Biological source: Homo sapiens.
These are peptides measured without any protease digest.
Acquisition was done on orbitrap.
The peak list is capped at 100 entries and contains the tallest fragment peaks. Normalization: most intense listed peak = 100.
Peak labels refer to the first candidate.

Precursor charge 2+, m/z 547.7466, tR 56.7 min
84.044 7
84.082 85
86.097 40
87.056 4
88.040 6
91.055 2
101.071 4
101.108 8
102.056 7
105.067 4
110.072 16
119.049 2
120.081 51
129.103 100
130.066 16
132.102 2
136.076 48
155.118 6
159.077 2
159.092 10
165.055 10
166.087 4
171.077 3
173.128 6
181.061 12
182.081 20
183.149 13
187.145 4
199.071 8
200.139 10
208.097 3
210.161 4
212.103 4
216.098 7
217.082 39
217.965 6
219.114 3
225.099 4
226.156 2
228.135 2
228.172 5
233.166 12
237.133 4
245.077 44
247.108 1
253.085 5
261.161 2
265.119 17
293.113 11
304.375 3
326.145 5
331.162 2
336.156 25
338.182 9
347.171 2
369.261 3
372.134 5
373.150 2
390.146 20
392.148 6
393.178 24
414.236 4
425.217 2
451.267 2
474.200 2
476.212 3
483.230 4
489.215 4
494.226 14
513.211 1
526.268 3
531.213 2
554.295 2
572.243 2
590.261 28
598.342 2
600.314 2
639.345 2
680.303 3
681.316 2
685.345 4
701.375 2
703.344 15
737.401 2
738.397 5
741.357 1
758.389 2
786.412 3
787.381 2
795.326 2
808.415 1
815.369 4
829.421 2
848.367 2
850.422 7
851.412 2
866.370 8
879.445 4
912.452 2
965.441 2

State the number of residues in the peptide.
Peptide length = 9 residues.

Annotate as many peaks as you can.
120.081 imm. F
245.077 b2
86.097 imm. L/I
217.082 a2
590.261 y5
390.146 y3
110.072 imm. H
703.344 y6
338.182 internal-TVH
850.422 y7
84.044 imm. E-H2O
102.056 imm. E
88.040 a1
392.148 b3
326.145 y3-CH4SO
372.134 y3-H2O
253.085 y2
685.345 y6-H2O
489.215 y4
786.412 y7-CH4SO
451.267 internal-ITVH
639.345 y6-CH4SO
425.217 y4-CH4SO

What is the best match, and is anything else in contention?
* DEFITVHSM(ox): very high

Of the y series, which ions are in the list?
y2, y3, y4, y5, y6 and y7.